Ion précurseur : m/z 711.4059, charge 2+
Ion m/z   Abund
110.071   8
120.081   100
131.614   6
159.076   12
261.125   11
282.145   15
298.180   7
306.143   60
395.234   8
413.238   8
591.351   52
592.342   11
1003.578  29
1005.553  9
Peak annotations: 591.351 -> y5, 1003.578 -> y9, 159.076 -> b2 +TG, 306.143 -> b3 +F, 413.238 -> IPTT internal, 120.081 -> imm(F)
Putative IDs:
1) TGFIPTTIPTVFK [fairly high, 90%]
Modifications: none
Monoisotopic mass: 1420.7966 Da
Intensity explained: 78%
Bond coverage: 4 of 12
Organism: Streptococcus pneumoniae
Measured neutral mass: 1420.797 Da

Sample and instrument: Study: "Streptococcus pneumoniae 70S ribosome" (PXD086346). In terms of species, the sample is from Streptococcus pneumoniae TIGR4. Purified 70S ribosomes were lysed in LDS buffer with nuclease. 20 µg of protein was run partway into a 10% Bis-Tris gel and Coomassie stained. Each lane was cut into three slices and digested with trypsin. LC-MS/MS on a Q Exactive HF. The protein sample was treated with trypsin for digestion. Note that the instrument was Q Exactive HF.